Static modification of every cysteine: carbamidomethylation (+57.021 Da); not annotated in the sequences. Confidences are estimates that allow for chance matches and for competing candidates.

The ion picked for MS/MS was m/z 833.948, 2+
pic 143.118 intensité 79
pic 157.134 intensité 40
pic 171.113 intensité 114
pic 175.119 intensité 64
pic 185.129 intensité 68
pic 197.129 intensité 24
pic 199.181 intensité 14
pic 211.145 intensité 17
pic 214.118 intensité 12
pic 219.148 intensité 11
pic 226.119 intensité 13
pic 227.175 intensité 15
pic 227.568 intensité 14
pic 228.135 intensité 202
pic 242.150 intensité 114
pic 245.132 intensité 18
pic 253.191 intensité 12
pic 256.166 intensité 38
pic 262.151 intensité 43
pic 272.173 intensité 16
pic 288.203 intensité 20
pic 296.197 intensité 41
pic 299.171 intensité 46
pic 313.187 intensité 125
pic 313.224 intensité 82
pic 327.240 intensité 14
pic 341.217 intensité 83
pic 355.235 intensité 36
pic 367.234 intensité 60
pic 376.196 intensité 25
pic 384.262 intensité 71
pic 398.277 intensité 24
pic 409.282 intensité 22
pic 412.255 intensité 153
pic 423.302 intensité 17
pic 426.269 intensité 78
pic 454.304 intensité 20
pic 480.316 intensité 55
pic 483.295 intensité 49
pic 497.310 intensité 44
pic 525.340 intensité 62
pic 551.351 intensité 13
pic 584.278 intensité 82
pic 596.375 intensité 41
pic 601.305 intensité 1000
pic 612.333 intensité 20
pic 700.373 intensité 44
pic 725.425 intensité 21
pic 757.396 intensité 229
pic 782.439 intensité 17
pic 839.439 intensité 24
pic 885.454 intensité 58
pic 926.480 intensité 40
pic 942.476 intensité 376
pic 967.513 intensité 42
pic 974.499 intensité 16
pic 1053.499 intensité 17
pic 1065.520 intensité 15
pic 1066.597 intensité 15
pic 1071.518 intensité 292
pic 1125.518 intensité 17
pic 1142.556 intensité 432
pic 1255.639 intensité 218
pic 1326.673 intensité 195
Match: AVGLALAEGQGVPQNSR - 99%
Calculated mass: 1665.8798 Da | Intensity explained: 83% | Cleavages seen: 14 of 16 | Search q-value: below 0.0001 | Protein's organism: Paracoccus denitrificans | Measured neutral mass: 1665.881 Da | Residues the ladder does not order: A1-V2, P13-Q14
Fragment annotation:
pic 143.118 intensité 79 a(2)
pic 157.134 intensité 40 internal LA-CO
pic 171.113 intensité 114 b(2)
pic 175.119 intensité 64 y(1)
pic 185.129 intensité 68 internal LA
pic 197.129 intensité 24 internal VP
pic 199.181 intensité 14 ?
pic 211.145 intensité 17 ?
pic 214.118 intensité 12 ?
pic 219.148 intensité 11 ?
pic 226.119 intensité 13 internal PQ
pic 227.175 intensité 15 ?
pic 227.568 intensité 14 ?
pic 228.135 intensité 202 b(3)
pic 242.150 intensité 114 internal GLA
pic 245.132 intensité 18 ?
pic 253.191 intensité 12 ?
pic 256.166 intensité 38 internal ALA
pic 262.151 intensité 43 y(2)
pic 272.173 intensité 16 ?
pic 288.203 intensité 20 ?
pic 296.197 intensité 41 ?
pic 299.171 intensité 46 ?
pic 313.187 intensité 125 ?
pic 313.224 intensité 82 a(4)
pic 327.240 intensité 14 ?
pic 341.217 intensité 83 b(4)
pic 355.235 intensité 36 internal GLAL
pic 367.234 intensité 60 ?
pic 376.196 intensité 25 y(3)
pic 384.262 intensité 71 a(5)
pic 398.277 intensité 24 ?
pic 409.282 intensité 22 ?
pic 412.255 intensité 153 b(5)
pic 423.302 intensité 17 ?
pic 426.269 intensité 78 ?
pic 454.304 intensité 20 ?
pic 480.316 intensité 55 ?
pic 483.295 intensité 49 ?
pic 497.310 intensité 44 ?
pic 525.340 intensité 62 b(6)
pic 551.351 intensité 13 ?
pic 584.278 intensité 82 y(5)-NH3
pic 596.375 intensité 41 b(7)
pic 601.305 intensité 1000 y(5)
pic 612.333 intensité 20 ?
pic 700.373 intensité 44 y(6)
pic 725.425 intensité 21 b(8)
pic 757.396 intensité 229 y(7)
pic 782.439 intensité 17 b(9)
pic 839.439 intensité 24 ?
pic 885.454 intensité 58 y(8)
pic 926.480 intensité 40 ?
pic 942.476 intensité 376 y(9)
pic 967.513 intensité 42 b(11)
pic 974.499 intensité 16 ?
pic 1053.499 intensité 17 y(10)-H2O
pic 1065.520 intensité 15 ?
pic 1066.597 intensité 15 b(12)
pic 1071.518 intensité 292 y(10)
pic 1125.518 intensité 17 y(11)-NH3
pic 1142.556 intensité 432 y(11)
pic 1255.639 intensité 218 y(12)
pic 1326.673 intensité 195 y(13)

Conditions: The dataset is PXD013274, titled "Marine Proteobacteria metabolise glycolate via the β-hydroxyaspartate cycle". Sample from Paracoccus denitrificans PD1222. Sample conditions: strain: PD1222; material: cells; time: mid-exponential phase; extract: SDS lysate, tryptic peptides (SP3). The protease used was trypsin. Spectrometer: Q Exactive.